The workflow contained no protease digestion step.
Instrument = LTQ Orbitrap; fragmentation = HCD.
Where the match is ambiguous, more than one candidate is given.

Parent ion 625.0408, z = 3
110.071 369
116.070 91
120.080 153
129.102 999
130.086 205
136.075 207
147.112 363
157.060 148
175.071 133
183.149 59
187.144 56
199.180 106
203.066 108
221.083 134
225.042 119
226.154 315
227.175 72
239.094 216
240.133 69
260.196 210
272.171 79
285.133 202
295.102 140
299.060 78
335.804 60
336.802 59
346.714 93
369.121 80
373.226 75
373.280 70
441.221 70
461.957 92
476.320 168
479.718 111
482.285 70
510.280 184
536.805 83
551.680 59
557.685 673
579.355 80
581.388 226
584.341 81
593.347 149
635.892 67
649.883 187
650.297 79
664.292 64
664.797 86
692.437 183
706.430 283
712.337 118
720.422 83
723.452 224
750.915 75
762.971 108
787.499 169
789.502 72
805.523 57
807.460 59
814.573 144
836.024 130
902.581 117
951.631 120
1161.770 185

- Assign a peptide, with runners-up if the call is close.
  SDPKFHPLHSKIIIIK (very strong)

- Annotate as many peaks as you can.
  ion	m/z
imm(H)	110.071
imm(F)	120.080
y_1-H2O+	129.102
y_1-NH3+	130.086
y_1+	147.112
a_2+	175.071
y_3++	187.144
b_2+	203.066
y_2+	260.196
y_3+	373.280
y_8++	476.320
int PKFH	510.280
y_14+++	557.685
y_10++	581.388
b_6+	712.337
int PKFHPL	720.422
y_12++	723.452
b_13++	750.915
y_13++	787.499
b_14++	807.460
y_7+	814.573
y_14++	836.024
y_8+	951.631
y_10+	1161.770